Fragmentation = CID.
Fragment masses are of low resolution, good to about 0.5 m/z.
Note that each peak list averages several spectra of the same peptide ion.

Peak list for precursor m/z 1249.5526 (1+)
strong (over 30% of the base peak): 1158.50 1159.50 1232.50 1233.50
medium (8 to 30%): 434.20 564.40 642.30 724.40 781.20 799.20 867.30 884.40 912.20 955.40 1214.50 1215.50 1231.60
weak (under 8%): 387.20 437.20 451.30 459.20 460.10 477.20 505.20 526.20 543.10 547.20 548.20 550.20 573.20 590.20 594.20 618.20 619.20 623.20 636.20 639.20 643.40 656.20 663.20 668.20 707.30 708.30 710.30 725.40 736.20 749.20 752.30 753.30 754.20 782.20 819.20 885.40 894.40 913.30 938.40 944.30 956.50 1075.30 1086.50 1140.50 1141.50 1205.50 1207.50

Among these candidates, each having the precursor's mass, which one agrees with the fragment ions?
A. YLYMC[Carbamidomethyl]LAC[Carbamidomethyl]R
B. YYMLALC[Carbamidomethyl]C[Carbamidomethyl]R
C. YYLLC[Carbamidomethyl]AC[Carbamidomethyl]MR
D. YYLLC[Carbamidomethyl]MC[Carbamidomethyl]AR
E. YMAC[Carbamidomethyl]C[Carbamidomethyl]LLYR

Answer: E
Series b and y, matched ions: 2 for A, 3 for B, 3 for C, 2 for D and 10 for E.

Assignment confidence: confident, 99%
Matched peaks: 1232.50 parent-NH3; 1231.60 parent-H2O; 912.20 b7; 434.20 y3-NH3; 724.40 y5; 884.40 y6 or a7; 781.20 b6-H2O; 955.40 y7; 799.20 b6; 867.30 y6-NH3; 564.40 y4; 913.30 b7 isotope; 782.20 b6-H2O isotope; 956.50 y7 isotope; 725.40 y5 isotope